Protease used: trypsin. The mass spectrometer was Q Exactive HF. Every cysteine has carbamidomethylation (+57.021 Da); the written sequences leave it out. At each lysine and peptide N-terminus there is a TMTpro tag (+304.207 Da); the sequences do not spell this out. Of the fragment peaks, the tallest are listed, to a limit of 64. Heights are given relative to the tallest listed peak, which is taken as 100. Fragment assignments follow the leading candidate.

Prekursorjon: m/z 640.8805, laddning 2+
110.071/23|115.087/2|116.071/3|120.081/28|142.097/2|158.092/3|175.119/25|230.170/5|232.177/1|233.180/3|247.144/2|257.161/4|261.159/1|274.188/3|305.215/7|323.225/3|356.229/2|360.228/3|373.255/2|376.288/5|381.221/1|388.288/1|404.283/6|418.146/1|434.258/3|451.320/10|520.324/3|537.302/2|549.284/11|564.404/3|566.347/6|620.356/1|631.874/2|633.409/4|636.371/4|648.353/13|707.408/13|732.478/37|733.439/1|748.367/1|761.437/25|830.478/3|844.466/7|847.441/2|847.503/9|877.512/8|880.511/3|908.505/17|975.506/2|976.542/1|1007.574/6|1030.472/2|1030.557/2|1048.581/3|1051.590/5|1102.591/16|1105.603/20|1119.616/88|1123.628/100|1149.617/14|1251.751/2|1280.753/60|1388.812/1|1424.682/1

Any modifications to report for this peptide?
None.

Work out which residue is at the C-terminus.
The residue is arginine (R).

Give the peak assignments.
120.081: immonium F | 158.092: y1-NH3 | 175.119: y1 | 257.161: y2-NH3 | 274.188: y2 | 305.215: cleaved tag | 356.229: y3-NH3 | 360.228: internal-VLF | 373.255: y3 | 434.258: b1 | 520.324: y4 | 549.284: b2 | 620.356: a3 | 631.874: precursor-H2O^2+ | 633.409: y5 | 648.353: b3 | 732.478: y6 | 733.439: a4 | 761.437: b4 | 830.478: y7-NH3 | 847.503: y7 | 880.511: a5 | 908.505: b5 | 1007.574: b6 | 1280.753: precursor

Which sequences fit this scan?
EDVLFVVR
Confidence: very high, 99%